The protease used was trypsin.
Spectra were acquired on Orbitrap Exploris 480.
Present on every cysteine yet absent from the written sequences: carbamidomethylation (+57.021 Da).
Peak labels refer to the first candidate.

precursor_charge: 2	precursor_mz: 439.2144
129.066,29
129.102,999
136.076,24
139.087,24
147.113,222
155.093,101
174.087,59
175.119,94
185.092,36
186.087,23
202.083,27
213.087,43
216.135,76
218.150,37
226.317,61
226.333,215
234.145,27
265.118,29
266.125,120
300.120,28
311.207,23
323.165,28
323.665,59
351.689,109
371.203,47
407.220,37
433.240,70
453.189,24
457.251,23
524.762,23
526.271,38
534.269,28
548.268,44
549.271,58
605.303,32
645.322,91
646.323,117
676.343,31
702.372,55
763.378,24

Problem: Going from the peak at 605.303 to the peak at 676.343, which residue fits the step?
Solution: gap=71.040; residue=alanine (A); residue mass=71.037

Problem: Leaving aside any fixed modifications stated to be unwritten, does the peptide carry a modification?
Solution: No.

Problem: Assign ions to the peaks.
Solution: y1-H2O+ at 129.102 | imm(Y) at 136.076 | y1+ at 147.113 | a2+ at 174.087 | b2+ at 202.083 | y2-H2O+ at 216.135 | y2+ at 234.145 | y3+ at 371.203 | y4+ at 534.269 | y5+ at 605.303 | y6+ at 676.343 | y7+ at 763.378

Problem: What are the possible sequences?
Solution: NSAAYHSK
Certainty: very likely

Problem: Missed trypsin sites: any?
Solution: It has none.

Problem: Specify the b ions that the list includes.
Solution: b2.

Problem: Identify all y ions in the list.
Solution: y1, y2, y3, y4, y5, y6 and y7.